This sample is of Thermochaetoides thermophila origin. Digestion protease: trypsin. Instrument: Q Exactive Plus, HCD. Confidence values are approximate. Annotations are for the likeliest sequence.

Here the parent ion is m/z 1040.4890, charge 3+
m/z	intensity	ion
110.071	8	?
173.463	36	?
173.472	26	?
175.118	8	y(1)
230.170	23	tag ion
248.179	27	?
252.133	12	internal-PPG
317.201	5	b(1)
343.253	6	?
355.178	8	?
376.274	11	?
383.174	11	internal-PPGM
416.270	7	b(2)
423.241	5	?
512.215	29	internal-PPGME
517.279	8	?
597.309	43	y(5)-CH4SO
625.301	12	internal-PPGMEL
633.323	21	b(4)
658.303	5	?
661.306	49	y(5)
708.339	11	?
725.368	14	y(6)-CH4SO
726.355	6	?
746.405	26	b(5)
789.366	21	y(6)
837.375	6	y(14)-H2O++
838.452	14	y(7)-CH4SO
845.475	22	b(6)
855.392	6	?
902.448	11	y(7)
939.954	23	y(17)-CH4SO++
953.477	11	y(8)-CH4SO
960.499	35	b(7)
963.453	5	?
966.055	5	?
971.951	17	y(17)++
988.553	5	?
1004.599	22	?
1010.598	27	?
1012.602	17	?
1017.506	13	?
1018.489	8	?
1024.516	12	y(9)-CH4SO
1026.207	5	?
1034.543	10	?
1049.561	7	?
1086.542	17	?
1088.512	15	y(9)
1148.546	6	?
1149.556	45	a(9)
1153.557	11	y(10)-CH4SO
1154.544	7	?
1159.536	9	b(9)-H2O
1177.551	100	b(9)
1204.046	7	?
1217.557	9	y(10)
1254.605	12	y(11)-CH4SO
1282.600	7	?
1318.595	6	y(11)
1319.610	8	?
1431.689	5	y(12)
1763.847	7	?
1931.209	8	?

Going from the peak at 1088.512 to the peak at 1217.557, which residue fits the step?
Difference 129.045, in line with glutamate (E) (residue mass 129.043).

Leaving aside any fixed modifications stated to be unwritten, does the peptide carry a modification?
Yes, the peptide has a TMT 6/10/11-plex tag on the N-terminus, carbamidomethylation on C4, carbamidomethylation on C9 and oxidation on M24.

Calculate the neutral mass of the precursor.
3118.445 Da, i.e. (m/z − 1.00728) × 3.

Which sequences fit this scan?
(tmt)-SVGC(cam)IVDGC(cam)PPGMELTEADIQPQM(ox)NR, 99%

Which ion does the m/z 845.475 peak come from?
At m/z 845.475: b(6), corresponding to the first 6 residues (SVGCIV), charge 1+.